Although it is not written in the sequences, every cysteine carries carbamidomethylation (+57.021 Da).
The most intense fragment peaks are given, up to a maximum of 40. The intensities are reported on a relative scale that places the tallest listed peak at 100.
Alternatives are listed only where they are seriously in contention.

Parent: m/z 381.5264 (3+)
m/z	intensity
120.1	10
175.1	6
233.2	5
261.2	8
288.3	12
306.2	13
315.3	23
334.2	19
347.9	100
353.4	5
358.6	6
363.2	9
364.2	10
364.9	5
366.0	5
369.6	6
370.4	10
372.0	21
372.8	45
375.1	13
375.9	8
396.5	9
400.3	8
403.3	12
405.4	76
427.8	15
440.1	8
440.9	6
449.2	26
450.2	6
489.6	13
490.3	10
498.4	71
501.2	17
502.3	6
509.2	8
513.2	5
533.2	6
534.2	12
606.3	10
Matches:
1. FWDGKNFTK, probability 98%
Mods: none | Theoretical neutral mass: 1141.5556 Da | Intensity explained: 52% | Order taken from the database: G4-K5, F7-K9
Marked peaks: 120.1: imm. F, 306.2: a2+, 334.2: b2+, 347.9: y6++, 375.1: b6++, 405.4: y7++, 449.2: b3+, 450.2: b3+ isotope, 498.4: y8++, 509.2: y4+

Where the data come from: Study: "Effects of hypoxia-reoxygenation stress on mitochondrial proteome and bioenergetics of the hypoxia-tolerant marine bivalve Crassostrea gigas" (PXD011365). Species sampled: Magallana gigas. Sample details: material: gill mitochondria; extract: phosphoprotein-enriched mitochondrial proteins. Digested with trypsin. Expect fragment mass errors of up to 0.5 m/z.